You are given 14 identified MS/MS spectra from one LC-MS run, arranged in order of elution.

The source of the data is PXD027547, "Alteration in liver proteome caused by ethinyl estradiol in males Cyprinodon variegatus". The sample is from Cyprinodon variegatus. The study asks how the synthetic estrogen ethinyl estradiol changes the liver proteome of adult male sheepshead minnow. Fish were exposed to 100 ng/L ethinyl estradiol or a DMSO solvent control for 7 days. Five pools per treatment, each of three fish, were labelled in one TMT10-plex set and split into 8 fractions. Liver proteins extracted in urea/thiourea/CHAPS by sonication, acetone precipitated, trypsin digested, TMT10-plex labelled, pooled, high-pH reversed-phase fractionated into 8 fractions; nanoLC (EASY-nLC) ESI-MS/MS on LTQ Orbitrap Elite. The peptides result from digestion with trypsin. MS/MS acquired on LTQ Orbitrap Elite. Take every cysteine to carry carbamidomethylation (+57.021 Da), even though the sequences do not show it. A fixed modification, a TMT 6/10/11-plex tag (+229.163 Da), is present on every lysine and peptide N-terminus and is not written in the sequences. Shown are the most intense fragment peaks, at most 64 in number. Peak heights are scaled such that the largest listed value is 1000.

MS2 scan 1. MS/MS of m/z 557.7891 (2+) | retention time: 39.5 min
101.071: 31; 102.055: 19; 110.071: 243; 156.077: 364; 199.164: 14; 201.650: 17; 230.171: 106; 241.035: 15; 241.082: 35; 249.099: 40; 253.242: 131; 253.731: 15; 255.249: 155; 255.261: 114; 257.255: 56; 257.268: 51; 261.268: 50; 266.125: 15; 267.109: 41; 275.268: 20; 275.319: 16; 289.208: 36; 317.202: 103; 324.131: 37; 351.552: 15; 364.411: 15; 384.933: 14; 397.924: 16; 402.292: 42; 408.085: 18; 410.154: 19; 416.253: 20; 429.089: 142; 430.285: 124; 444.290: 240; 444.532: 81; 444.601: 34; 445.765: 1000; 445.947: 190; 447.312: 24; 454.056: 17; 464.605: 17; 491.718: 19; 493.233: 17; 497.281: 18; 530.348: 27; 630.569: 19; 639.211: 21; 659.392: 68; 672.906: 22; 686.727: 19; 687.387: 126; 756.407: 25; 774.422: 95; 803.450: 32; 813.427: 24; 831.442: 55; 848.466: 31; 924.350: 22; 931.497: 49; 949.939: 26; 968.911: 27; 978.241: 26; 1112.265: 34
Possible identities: {"SIQESGQH": 0.99}
Matched intensity: 35%
Fragment assignments:
101.071: immonium Q
102.055: immonium E
110.071: immonium H
156.077: y1+
230.171: intact tag
266.125: y2-H2O+
267.109: y2-NH3+
289.208: a1+
317.202: b1+
324.131: y3-NH3+
402.292: a2+
430.285: b2+
530.348: a3+
659.392: a4+
687.387: b4+
756.407: b5-H2O+
774.422: b5+
803.450: a6+
813.427: b6-H2O+
831.442: b6+

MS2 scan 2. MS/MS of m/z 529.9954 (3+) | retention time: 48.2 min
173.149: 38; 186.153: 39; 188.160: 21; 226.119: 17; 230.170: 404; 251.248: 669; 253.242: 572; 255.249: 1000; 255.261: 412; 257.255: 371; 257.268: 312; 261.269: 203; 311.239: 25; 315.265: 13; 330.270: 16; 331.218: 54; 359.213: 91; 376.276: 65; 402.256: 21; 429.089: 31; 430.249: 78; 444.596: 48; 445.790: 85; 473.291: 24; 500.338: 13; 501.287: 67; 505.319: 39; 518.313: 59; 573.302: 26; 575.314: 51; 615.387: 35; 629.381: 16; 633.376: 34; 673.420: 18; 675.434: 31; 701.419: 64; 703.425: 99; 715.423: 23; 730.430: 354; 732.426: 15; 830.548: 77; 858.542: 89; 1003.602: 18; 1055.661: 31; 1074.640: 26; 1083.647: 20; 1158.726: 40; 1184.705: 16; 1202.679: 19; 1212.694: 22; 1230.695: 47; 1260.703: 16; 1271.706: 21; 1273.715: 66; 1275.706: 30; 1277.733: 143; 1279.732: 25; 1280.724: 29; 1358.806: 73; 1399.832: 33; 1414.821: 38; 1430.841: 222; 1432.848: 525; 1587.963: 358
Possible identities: {"EAAKPQEK": 0.90}
Matched intensity: 25%
Fragment assignments:
230.170: intact tag
331.218: a1+
359.213: b1+
376.276: y1+
402.256: a2+
430.249: b2+
473.291: a3+
501.287: b3+
505.319: y2+
615.387: y7++
633.376: y3+
730.430: y4+
830.548: a4+
858.542: b4+
1055.661: a6+
1083.647: b6+
1158.726: y6+
1184.705: a7+
1212.694: b7+
1587.963: precursor+

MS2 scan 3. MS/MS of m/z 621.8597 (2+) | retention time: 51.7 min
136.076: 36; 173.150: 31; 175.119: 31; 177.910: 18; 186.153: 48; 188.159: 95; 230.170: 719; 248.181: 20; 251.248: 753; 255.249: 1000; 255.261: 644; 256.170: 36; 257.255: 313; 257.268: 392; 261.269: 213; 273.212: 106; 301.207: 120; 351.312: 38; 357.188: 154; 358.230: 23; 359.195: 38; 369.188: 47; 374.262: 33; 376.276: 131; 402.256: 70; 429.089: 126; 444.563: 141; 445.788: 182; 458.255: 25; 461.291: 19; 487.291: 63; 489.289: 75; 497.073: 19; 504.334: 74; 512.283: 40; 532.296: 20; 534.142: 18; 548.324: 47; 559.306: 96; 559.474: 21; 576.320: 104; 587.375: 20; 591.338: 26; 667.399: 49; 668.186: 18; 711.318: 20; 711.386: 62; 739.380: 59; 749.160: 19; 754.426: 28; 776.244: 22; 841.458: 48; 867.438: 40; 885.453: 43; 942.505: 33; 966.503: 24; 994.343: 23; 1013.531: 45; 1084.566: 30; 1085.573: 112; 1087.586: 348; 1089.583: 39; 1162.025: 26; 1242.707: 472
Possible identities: {"ATSSYQK": 0.90}
Matched intensity: 30%
Fragment assignments:
136.076: immonium Y
230.170: intact tag
273.212: a1+
301.207: b1+
374.262: a2+
376.276: y1+
402.256: b2+
461.291: a3+
489.289: b3+
504.334: y2+
548.324: a4+
576.320: b4+
667.399: y3+
711.386: a5+
739.380: b5+
754.426: y4+
841.458: y5+
867.438: b6+
942.505: y6+
1242.707: precursor+

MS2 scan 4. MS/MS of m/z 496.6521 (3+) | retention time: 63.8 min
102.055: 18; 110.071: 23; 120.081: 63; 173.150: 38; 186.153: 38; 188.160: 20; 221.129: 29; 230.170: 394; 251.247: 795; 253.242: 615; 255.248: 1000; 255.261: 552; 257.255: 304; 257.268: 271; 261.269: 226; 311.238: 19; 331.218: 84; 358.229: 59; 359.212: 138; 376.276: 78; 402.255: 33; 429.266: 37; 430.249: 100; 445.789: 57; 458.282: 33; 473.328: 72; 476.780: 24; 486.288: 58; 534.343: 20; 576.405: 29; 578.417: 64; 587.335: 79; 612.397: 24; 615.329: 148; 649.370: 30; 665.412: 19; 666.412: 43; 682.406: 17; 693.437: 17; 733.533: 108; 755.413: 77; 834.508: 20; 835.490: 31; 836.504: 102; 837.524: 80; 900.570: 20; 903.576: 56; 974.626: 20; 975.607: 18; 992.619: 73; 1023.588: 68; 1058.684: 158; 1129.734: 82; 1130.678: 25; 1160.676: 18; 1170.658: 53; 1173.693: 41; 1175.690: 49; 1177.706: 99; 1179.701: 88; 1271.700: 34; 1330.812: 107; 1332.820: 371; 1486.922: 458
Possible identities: {"EAPIDKK": 0.90}
Matched intensity: 14%
Fragment assignments:
102.055: immonium E
230.170: intact tag
331.218: a1+
359.212: b1+
376.276: y1+
402.255: a2+
430.249: b2+
733.533: y2+
755.413: b5+
1129.734: y6+

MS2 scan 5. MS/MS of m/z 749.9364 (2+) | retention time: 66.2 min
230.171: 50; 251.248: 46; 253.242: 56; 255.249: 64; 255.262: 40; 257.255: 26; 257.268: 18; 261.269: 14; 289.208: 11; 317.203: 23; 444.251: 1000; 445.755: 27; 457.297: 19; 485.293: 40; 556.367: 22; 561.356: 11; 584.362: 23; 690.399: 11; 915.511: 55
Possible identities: {"SPAVPQEGQK": 0.90}
Matched intensity: 17%
Fragment assignments:
230.171: intact tag
289.208: a1+
317.203: b1+
457.297: a3+
485.293: b3+
556.367: a4+
561.356: y3+
584.362: b4+
690.399: y4+
915.511: y6+

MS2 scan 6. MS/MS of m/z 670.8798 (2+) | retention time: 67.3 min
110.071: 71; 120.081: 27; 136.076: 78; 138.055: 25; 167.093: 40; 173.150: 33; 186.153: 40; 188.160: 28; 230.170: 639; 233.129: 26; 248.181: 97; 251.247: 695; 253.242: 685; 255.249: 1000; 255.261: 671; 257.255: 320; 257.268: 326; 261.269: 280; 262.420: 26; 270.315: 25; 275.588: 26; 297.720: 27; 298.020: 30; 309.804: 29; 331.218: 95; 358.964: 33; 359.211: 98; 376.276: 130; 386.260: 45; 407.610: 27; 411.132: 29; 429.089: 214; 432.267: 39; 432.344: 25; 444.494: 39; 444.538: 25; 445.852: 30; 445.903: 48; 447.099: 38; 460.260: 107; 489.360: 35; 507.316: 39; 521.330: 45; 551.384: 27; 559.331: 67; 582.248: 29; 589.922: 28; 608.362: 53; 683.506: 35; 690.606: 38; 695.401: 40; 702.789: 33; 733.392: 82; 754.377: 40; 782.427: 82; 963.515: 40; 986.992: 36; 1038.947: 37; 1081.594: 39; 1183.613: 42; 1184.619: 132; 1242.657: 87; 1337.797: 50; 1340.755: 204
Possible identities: {"ETVSSTMK": 0.90}
Matched intensity: 22%
Fragment assignments:
230.170: intact tag
331.218: a1+
359.211: b1+
376.276: y1+
432.267: a2+
460.260: b2+
507.316: y2+
559.331: b3+
608.362: y3+
695.401: y4+
733.392: b5+
782.427: y5+
1340.755: precursor+

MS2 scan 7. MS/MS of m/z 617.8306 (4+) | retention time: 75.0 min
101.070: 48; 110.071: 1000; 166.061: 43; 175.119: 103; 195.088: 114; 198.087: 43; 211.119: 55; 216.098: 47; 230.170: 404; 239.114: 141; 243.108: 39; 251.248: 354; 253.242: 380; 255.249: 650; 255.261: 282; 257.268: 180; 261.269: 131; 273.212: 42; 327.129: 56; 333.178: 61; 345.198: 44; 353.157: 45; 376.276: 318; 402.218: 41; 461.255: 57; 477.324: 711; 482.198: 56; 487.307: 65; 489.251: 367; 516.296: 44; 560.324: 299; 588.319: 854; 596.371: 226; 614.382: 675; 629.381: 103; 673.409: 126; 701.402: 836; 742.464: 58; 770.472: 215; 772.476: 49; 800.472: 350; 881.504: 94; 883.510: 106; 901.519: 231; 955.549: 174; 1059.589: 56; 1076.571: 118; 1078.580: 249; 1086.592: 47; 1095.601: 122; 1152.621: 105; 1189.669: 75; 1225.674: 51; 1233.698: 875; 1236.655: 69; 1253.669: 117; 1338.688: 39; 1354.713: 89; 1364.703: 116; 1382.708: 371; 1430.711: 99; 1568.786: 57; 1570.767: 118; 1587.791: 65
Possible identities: {"DGSVLVTHGGTEMGQGVHTK": 0.99}
Matched intensity: 67%
Fragment assignments:
101.070: immonium Q
110.071: immonium H
195.088: HG internal
198.087: GGT-H2O internal
211.119: TH-CO internal
216.098: GGT internal
230.170: intact tag
239.114: TH internal
243.108: GQG internal
345.198: b1+
353.157: THGG internal
376.276: y1+
402.218: b2+
461.255: a3+
477.324: y2+
489.251: b3+
560.324: a4+
588.319: b4+
596.371: y3-H2O+
614.382: y3+
673.409: a5+
701.402: b5+
770.472: y5+
772.476: a6+
800.472: b6+
881.504: y6-NH3+
883.510: b7-H2O+
901.519: b7+
955.549: y7+
1086.592: y8+
1095.601: b9+
1152.621: b10+
1225.674: a11+
1253.669: b11+
1354.713: a12+
1364.703: b12-H2O+
1382.708: b12+
1570.767: b14+

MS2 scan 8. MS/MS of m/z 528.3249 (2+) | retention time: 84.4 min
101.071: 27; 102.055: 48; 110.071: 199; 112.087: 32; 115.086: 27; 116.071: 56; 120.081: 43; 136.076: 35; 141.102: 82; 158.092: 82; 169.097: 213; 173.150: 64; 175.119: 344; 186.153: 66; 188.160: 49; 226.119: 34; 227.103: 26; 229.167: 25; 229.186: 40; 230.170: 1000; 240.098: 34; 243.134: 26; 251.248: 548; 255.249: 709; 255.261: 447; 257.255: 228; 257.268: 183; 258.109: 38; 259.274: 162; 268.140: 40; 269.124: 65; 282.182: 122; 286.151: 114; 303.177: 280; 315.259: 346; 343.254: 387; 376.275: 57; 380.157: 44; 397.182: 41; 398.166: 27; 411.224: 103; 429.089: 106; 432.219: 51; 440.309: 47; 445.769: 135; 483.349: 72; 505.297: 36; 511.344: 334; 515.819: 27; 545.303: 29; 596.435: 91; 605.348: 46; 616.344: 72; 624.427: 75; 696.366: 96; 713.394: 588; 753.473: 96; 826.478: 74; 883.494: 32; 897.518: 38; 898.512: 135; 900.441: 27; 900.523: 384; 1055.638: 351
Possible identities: {"LPAIEQR": 0.99}
Matched intensity: 51%
Fragment assignments:
101.071: immonium Q
102.055: immonium E
112.087: immonium R-NH3
158.092: y1-NH3+
175.119: y1+
230.170: intact tag
282.182: PAI internal
286.151: y2-NH3+
303.177: y2+
315.259: a1+
343.254: b1+
411.224: PAIE internal
432.219: y3+
440.309: b2+
483.349: a3+
511.344: b3+
545.303: y4+
596.435: a4+
616.344: y5+
624.427: b4+
696.366: y6-NH3+
713.394: y6+
753.473: b5+
1055.638: precursor+

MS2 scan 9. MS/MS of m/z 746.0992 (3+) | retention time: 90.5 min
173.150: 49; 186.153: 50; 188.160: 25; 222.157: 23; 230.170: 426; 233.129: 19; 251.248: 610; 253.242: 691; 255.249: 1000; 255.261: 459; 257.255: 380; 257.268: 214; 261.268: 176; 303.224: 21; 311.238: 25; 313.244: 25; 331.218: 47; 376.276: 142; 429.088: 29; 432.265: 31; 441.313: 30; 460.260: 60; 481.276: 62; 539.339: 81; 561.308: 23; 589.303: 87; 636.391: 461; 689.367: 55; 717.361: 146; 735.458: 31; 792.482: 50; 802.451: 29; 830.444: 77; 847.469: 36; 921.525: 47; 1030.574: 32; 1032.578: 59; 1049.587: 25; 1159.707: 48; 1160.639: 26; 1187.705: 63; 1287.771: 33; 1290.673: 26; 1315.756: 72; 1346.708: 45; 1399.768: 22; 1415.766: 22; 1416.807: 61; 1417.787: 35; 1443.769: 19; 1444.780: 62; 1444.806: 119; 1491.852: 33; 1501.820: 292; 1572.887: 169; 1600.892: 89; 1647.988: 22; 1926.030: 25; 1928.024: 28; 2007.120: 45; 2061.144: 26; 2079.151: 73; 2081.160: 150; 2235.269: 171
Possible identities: {"TEEQLKQEGVPYK": 0.99}
Matched intensity: 35%
Fragment assignments:
230.170: intact tag
303.224: a1+
331.218: b1+
376.276: y1+
432.265: a2+
460.260: b2+
539.339: y2+
561.308: a3+
589.303: b3+
636.391: y3+
689.367: a4+
717.361: b4+
735.458: y4+
792.482: y5+
802.451: a5+
830.444: b5+
921.525: y6+
1049.587: y7+
1159.707: a6+
1187.705: b6+
1287.771: a7+
1315.756: b7+
1416.807: a8+
1444.806: b8+
1501.820: b9+
1600.892: b10+
1647.988: y10+

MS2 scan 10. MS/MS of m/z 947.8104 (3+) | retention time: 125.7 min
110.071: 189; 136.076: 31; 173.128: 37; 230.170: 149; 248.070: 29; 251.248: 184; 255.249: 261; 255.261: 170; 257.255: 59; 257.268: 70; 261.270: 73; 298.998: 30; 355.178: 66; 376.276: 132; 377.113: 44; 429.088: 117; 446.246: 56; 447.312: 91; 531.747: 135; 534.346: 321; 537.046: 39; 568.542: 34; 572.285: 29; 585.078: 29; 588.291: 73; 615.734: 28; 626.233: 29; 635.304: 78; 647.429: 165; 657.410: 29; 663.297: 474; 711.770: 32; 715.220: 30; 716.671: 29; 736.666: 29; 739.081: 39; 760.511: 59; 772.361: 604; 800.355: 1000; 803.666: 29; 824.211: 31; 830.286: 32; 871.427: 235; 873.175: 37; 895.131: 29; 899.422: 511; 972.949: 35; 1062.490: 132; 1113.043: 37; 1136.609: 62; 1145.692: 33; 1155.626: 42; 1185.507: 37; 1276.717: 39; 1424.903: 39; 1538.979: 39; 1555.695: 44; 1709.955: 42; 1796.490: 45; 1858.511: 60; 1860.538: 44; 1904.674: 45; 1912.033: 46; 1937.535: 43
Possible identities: {"TDGCHVYLSQDSLSCEIISAK": 0.99}
Matched intensity: 67%
Fragment assignments:
110.071: immonium H
136.076: immonium Y
230.170: intact tag
248.070: SC internal
376.276: y1+
377.113: SCE internal
446.246: b2+
447.312: y2+
531.747: b7++
534.346: y3+
588.291: b8++
635.304: a4+
647.429: y4+
663.297: b4+
760.511: y5+
772.361: a5+
800.355: b5+
871.427: a6+
899.422: b6+
1062.490: b7+
1136.609: y8+

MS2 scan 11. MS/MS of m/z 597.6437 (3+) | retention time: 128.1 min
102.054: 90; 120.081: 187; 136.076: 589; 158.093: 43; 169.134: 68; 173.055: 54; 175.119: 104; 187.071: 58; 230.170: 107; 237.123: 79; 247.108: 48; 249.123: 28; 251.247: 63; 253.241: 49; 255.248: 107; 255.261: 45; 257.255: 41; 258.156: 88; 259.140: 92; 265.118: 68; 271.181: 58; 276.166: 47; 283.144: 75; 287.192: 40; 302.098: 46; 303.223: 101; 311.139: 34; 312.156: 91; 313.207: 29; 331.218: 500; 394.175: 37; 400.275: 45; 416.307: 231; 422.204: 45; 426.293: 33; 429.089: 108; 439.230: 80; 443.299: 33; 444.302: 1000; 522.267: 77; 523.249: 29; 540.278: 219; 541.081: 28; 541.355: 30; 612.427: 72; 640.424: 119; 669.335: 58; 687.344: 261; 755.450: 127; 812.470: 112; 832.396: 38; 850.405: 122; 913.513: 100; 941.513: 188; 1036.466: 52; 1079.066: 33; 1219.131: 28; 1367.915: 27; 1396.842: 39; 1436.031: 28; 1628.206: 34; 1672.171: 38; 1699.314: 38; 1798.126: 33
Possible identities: {"TIPVDGEYFTYTR": 0.99}
Matched intensity: 83%
Fragment assignments:
102.054: immonium E
120.081: immonium F
136.076: immonium Y
158.093: y1-NH3+
173.055: DG internal
175.119: y1+
187.071: GE internal
230.170: intact tag
237.123: TY-CO internal
247.108: TY-H2O internal
249.123: FT internal
258.156: y2-H2O+
259.140: y2-NH3+
265.118: TY internal
276.166: y2+
283.144: YF-CO internal
302.098: DGE internal
303.223: a1+
311.139: YF internal
312.156: PVD internal
331.218: b1+
416.307: a2+
422.204: y3-NH3+
426.293: b2-H2O+
439.230: y3+
444.302: b2+
522.267: y4-H2O+
523.249: y4-NH3+
540.278: y4+
541.355: b3+
612.427: a4+
640.424: b4+
669.335: y5-H2O+
687.344: y5+
755.450: b5+
812.470: b6+
832.396: y6-H2O+
850.405: y6+
941.513: b7+
1036.466: y8+

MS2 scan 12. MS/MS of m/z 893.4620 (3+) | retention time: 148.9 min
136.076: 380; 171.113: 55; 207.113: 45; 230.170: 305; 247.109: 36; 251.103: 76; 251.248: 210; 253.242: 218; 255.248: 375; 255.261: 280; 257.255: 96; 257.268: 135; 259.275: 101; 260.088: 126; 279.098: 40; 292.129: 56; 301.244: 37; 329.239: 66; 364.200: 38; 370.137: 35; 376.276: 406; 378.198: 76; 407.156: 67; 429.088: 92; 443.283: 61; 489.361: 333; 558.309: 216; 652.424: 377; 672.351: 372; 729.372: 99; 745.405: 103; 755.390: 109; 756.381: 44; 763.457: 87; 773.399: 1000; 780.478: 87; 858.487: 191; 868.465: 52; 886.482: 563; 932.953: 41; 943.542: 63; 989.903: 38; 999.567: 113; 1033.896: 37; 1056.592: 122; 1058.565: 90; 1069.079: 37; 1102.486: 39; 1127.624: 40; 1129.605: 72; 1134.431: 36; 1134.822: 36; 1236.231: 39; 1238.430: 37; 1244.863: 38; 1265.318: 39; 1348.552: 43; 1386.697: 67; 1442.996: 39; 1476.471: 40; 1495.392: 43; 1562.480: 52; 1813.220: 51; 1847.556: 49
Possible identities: {"VNDNTILGASGDYADYQYLK": 0.99}
Matched intensity: 69%
Fragment assignments:
136.076: immonium Y
171.113: LG internal
230.170: intact tag
251.103: DY-CO internal
260.088: SGD internal
279.098: DY internal
292.129: YQ internal
301.244: a1+
329.239: b1+
376.276: y1+
407.156: DYQ internal
443.283: b2+
489.361: y2+
558.309: b3+
652.424: y3+
672.351: b4+
745.405: a5+
755.390: b5-H2O+
756.381: b5-NH3+
763.457: y4-NH3+
773.399: b5+
780.478: y4+
858.487: a6+
868.465: b6-H2O+
886.482: b6+
943.542: y5+
999.567: b7+
1056.592: b8+
1058.565: y6+
1127.624: b9+
1129.605: y7+
1386.697: b12+

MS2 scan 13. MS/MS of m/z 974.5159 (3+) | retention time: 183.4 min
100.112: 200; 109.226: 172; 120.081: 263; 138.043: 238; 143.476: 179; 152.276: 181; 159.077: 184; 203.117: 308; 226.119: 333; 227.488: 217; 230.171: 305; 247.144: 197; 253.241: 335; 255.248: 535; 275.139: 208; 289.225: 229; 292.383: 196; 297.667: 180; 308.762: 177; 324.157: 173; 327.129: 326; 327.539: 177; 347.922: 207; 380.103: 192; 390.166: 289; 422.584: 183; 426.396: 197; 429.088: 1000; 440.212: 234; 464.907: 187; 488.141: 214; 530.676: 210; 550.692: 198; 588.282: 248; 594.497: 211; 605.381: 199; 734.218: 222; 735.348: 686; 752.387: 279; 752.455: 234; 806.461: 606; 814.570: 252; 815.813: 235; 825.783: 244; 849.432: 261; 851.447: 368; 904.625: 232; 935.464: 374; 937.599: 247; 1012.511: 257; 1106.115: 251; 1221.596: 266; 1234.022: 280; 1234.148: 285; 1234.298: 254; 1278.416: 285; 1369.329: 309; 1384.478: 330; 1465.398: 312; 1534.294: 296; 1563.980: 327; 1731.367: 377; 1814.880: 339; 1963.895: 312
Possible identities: {"DDQFLSASQLLPDNLIAVCSEK": 0.90}
Matched intensity: 16%
Fragment assignments:
120.081: immonium F
230.171: intact tag
588.282: b3+
735.348: b4+
752.387: y4+
851.447: y5+
935.464: b6+
1221.596: b9+

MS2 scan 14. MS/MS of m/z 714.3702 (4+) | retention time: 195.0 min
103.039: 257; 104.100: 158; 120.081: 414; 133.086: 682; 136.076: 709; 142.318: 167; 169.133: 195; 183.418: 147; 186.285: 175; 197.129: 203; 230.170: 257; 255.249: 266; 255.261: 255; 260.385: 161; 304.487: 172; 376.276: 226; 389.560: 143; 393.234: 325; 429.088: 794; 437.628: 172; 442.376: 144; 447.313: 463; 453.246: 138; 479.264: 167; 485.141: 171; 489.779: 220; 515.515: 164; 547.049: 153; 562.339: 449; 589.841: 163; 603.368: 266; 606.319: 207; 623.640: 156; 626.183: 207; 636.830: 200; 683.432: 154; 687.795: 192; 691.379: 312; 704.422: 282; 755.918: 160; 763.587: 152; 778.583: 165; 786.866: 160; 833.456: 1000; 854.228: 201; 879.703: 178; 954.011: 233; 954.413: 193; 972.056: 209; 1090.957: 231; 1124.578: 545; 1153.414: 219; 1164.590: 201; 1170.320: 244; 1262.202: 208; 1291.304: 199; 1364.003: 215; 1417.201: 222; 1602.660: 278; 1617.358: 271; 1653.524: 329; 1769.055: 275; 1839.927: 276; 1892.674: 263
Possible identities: {"YPITEYQPVYFVAESFEDAK": 0.90}
Matched intensity: 31%
Fragment assignments:
120.081: immonium F
136.076: immonium Y
230.170: intact tag
376.276: y1+
393.234: b1+
447.313: y2+
562.339: y3+
603.368: b3+
691.379: y4+
704.422: b4+
833.456: b5+
1124.578: b7+